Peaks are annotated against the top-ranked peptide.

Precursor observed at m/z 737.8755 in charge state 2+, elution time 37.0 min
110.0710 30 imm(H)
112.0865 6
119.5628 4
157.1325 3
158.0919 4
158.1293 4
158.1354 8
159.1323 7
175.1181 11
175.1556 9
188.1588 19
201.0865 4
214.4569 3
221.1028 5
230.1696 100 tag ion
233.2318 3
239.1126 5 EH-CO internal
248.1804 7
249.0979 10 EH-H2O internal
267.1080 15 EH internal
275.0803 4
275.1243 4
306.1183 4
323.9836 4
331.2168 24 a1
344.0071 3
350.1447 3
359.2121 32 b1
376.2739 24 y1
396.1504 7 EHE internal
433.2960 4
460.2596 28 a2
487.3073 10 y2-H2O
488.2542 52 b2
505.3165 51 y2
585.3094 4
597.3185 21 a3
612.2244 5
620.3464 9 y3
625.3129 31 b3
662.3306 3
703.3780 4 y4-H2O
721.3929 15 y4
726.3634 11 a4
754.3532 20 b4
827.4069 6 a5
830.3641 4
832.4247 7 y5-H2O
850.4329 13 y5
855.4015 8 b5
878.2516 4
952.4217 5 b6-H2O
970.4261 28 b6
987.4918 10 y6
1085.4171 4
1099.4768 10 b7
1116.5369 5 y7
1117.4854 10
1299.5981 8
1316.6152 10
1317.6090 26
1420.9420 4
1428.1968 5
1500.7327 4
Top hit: (tmt)-EEHETDEK(tmt)
Conf.: high, 99%
Modified residues: a TMT 6/10/11-plex tag on the N-terminus and a TMT 6/10/11-plex tag on K8
Molecular formula: C56[13C]8H101N13[15N]2O24
Theoretical neutral mass: 1473.7353 Da
Error: +0.8 ppm
Share of listed intensity explained: 73%
Cleavages seen: 7 of 7
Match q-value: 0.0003
Protein match: U2 snRNP-associated SURP motif-containing protein (U2SURP, O15042)
Protein's organism: Homo sapiens
Neutral mass: 1473.736 Da
Order not fixed by the main ion series: none

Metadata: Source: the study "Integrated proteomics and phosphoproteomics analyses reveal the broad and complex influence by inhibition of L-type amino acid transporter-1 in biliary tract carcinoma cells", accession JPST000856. Species: Homo sapiens. Experimental condition: strain: KKU-213; material: biliary tract cancer cells; extract: whole proteome. The proteins were cleaved with trypsin. Tandem mass spectra were obtained on Q Exactive.